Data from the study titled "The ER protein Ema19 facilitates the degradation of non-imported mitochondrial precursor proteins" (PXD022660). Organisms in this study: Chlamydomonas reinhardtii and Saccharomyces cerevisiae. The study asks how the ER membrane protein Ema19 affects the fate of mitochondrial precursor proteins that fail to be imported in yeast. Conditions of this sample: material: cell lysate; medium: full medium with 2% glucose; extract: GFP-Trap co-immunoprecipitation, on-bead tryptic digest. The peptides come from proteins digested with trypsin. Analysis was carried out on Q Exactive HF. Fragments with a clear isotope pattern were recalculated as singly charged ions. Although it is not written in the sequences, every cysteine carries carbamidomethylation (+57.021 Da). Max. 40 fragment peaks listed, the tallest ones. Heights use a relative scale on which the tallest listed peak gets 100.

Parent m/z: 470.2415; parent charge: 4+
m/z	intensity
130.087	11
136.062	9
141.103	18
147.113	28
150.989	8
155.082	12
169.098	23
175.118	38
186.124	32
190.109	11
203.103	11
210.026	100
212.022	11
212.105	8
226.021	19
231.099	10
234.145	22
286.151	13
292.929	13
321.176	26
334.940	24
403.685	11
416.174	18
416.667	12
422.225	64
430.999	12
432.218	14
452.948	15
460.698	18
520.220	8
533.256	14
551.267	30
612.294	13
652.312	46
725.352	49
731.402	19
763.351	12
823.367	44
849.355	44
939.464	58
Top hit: [Carbamyl]-KKEEAKPAATETETSSK
How sure: 40%
Matched peaks:
130.087 y1-NH3+
147.113 y1+
203.103 y4-NH3++
234.145 y2+
321.176 y3+
422.225 y4+
533.256 y5-H2O+
551.267 y5+
612.294 b5-NH3+
652.312 y6+
725.352 y14++
763.351 y7-H2O+